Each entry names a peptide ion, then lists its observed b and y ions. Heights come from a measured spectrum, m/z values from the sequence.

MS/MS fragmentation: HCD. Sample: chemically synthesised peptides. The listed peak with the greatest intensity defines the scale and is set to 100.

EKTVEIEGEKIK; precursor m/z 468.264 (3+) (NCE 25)
1143.589=1 "b10"
1015.494=1 "b9"
945.525=8 "y8"
886.452=1 "b8"
829.430=2 "b7"
816.483=13 "y7"
703.398=67 "y6"
700.388=11 "b6"
637.372=6 "y11++"
628.840=7 "b11++"
587.304=31 "b5"
574.356=100 "y5"
573.324=70 "y10++"
572.298=3 "b10++"
522.800=10 "y9++"
517.334=7 "y4"
473.266=13 "y8++"
458.261=3 "b4"
415.219=3 "b7++"
408.745=33 "y7++"
388.292=7 "y3"
359.193=3 "b3"
352.203=19 "y6++"
350.697=2 "b6++"
294.155=3 "b5++"
287.682=21 "y5++"
260.197=4 "y2"
259.171=1 "y4++"
258.145=5 "b2"
194.650=3 "y3++"
147.113=11 "y1"

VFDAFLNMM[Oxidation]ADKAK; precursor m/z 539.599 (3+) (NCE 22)
924.428=1 "y8"
759.360=47 "y13++"
685.826=100 "y12++"
628.312=12 "y11++"
592.794=8 "y10++"
519.260=3 "y9++"
462.717=2 "y8++"
461.272=1 "y4"
433.208=1 "b4"
362.171=4 "b3"
346.245=1 "y3"
247.144=15 "b2"
147.113=1 "y1"

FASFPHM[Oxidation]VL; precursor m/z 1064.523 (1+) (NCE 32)
933.429=18 "b8"
846.418=9 "y7"
834.360=27 "b7"
759.386=11 "y6"
687.325=48 "b6"
612.317=100 "y5"
550.266=6 "b5"
515.265=33 "y4"
453.213=14 "b4"
378.206=24 "y3"
306.145=17 "b3"
219.113=17 "b2"

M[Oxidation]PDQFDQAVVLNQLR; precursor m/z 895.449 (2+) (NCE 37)
1642.855=3 "y14"
1545.802=14 "y13"
1430.775=28 "y12"
1302.716=50 "y11"
1155.648=80 "y10"
1040.621=75 "y9"
912.562=80 "y8"
841.525=69 "y7"
750.276=4 "b6"
742.457=100 "y6"
643.389=67 "y5"
635.249=3 "b5"
530.305=37 "y4"
488.181=17 "b4"
416.262=15 "y3"
360.122=18 "b3"
288.203=12 "y2"
245.095=24 "b2"
175.119=40 "y1"

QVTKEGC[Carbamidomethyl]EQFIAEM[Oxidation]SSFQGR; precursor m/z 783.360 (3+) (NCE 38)
1141.531=9 "y10"
1060.473=8 "b9"
1028.447=53 "y9"
957.409=29 "y8"
932.414=23 "b8"
834.374=15 "b14++"
828.367=29 "y7"
681.331=100 "y6"
643.341=6 "b6"
594.299=57 "y5"
530.740=6 "b9++"
507.267=39 "y4"
466.711=18 "b8++"
360.199=22 "y3"
329.182=5 "b3"
232.140=48 "y2"
228.134=26 "b2"
175.119=47 "y1"

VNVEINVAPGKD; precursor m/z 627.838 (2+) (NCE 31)
1155.600=5 "y11"
1041.557=16 "y10"
942.489=22 "y9"
839.462=2 "b8"
813.446=18 "y8"
768.425=3 "b7"
700.362=16 "y7"
669.357=4 "b6"
586.320=5 "y6"
578.304=1 "y11++"
555.314=5 "b5"
521.282=1 "y10++"
487.251=33 "y5"
442.230=9 "b4"
416.214=100 "y4"
319.161=7 "y3"
313.187=12 "b3"
262.140=6 "y2"
214.119=59 "b2"

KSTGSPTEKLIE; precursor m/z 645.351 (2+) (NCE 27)
1161.600=13 "y11"
1142.642=2 "b11"
1074.568=8 "y10"
1029.557=18 "b10"
973.520=4 "y9"
916.473=24 "b9"
829.467=15 "y7"
788.378=20 "b8"
659.336=5 "b7"
571.824=100 "b11++"
515.282=85 "b10++"
502.324=6 "y4"
461.235=14 "b5"
458.740=5 "b9++"
374.229=2 "y3"
317.182=2 "b3"
261.145=28 "y2"
216.134=6 "b2"
148.060=13 "y1"

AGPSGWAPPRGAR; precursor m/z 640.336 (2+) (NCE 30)
1105.554=40 "b12"
1054.554=5 "y10"
977.495=16 "b10"
967.522=16 "y9"
910.501=5 "y8"
724.421=34 "y7"
653.384=75 "y6"
627.289=59 "b7"
604.818=64 "y12++"
576.307=100 "y11++"
556.251=38 "b6"
484.265=18 "y9++"
455.754=6 "y8++"
370.172=17 "b5"
362.714=13 "y7++"
327.196=39 "y6++"
313.151=6 "b4"
303.178=26 "y3"
226.119=5 "b3"
175.119=76 "y1"

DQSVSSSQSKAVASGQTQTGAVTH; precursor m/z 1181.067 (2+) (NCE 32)
1542.787=8 "y16"
1455.755=5 "y15"
1327.660=20 "y14"
1275.618=11 "b13"
1256.623=20 "y13"
1204.580=32 "b12"
1157.555=49 "y12"
1123.554=11 "y23++"
1105.512=27 "b11"
1086.517=28 "y11"
1059.525=16 "y22++"
1016.009=7 "y21++"
999.485=24 "y10"
966.474=25 "y20++"
922.958=9 "y19++"
819.348=5 "b8"
814.405=25 "y8"
713.358=9 "y7"
604.257=6 "b6"
585.299=38 "y6"
517.225=9 "b5"
484.251=36 "y5"
430.193=13 "b4"
427.230=12 "y4"
356.193=30 "y3"
331.125=27 "b3"
257.124=100 "y2"
244.093=35 "b2"
156.077=94 "y1"